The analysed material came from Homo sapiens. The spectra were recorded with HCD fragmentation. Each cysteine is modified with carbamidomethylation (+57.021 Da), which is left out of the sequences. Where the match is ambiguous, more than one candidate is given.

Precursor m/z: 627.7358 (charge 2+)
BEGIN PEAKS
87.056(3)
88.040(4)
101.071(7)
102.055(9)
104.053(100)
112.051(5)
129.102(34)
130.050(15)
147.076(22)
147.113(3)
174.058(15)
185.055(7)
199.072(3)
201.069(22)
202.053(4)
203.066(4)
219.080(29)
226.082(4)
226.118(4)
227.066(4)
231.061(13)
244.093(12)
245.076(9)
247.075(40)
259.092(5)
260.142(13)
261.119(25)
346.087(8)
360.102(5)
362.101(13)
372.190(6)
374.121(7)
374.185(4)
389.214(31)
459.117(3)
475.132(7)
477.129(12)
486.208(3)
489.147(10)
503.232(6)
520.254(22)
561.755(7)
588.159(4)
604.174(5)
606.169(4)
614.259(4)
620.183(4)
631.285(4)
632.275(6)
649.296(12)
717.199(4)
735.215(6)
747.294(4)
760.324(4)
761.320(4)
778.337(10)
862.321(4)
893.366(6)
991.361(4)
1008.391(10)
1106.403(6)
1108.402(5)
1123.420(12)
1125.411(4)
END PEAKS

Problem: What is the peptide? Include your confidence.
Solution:
1. MDDDEEMKNQ	99%

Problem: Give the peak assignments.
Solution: 87.056 (imm(N)), 88.040 (imm(D)), 101.071 (imm(Q)), 102.055 (imm(E)), 104.053 (imm(M)), 130.050 (y1-NH3+), 147.076 (y1+), 203.066 (internal DD-CO), 219.080 (a2+), 227.066 (internal DE-H2O), 231.061 (internal DD), 244.093 (y2-NH3+), 245.076 (internal DE), 247.075 (b2+), 259.092 (internal EE), 260.142 (internal MK), 261.119 (y2+), 346.087 (internal DDD), 360.102 (internal DDE), 362.101 (b3+), 372.190 (y3-NH3+), 374.121 (internal DEE), 374.185 (internal MKN), 389.214 (y3+), 459.117 (b4-H2O+), 475.132 (internal DDDE), 477.129 (b4+), 489.147 (internal DDEE), 503.232 (y4-NH3+), 520.254 (y4+), 588.159 (b5-H2O+), 606.169 (b5+), 631.285 (y5-H2O+), 632.275 (y5-NH3+), 649.296 (y5+), 717.199 (b6-H2O+), 735.215 (b6+), 760.324 (y6-H2O+), 761.320 (y6-NH3+), 778.337 (y6+), 893.366 (y7+), 991.361 (y8-NH3+), 1008.391 (y8+), 1106.403 (y9-NH3+), 1123.420 (y9+)

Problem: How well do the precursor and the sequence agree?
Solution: Calculated m/z: 627.7343; error: +2.4 ppm.

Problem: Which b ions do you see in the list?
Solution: b2, b3, b4, b5 and b6.